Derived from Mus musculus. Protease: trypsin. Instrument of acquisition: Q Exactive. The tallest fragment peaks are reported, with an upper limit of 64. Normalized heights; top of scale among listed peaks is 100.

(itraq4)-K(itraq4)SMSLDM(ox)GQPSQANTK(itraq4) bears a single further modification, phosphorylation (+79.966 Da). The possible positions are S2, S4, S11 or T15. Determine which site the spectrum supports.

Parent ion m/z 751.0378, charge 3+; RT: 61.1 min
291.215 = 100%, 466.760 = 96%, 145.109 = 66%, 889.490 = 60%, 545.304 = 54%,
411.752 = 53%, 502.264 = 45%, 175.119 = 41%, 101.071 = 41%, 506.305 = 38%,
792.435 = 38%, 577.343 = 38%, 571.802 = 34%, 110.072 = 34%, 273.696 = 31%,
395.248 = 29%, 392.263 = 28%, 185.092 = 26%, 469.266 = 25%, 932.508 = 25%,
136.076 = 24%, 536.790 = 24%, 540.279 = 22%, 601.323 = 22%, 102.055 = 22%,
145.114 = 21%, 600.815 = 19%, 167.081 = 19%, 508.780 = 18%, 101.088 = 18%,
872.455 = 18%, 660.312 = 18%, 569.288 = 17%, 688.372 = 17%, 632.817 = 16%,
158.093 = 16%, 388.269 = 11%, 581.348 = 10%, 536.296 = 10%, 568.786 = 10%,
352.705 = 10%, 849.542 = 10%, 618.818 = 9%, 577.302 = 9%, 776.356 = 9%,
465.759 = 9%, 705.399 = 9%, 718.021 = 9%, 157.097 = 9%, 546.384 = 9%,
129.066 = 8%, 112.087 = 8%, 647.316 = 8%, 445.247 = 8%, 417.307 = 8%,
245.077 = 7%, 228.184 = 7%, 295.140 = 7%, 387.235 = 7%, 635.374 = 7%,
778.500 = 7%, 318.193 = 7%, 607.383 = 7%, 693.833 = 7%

S4, not S2, is consistent with b3^2 at 318.193 and b3 at 635.374. A fit to y7^2 at 445.247, y6 at 792.435 and y7 at 889.490 is obtained with S4 and not with S11. Evidence: y3 at 506.305, y6 at 792.435 and y7 at 889.490. Fits S4. Does not fit T15. The site is S4: (itraq4)-K(itraq4)SMS(ph)LDM(ox)GQPSQANTK(itraq4).

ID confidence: 0.90
Fragment annotation: 101.071 imm. Q, 145.109 tag ion, 291.215 y1, 318.193 b3^2, 352.705 b4-H3PO4^2, 392.263 y2, 417.307 b1, 445.247 y7^2, 466.760 b6-H3PO4^2, 506.305 y3, 540.279 b7-H3PO4^2, 568.786 b8-H3PO4^2, 577.343 y4, 607.383 a3, 632.817 b9-H3PO4^2, 635.374 b3, 688.372 y5-NH3, 705.399 y5, 792.435 y6, 872.455 y7-NH3, 889.490 y7, 932.508 b6-H3PO4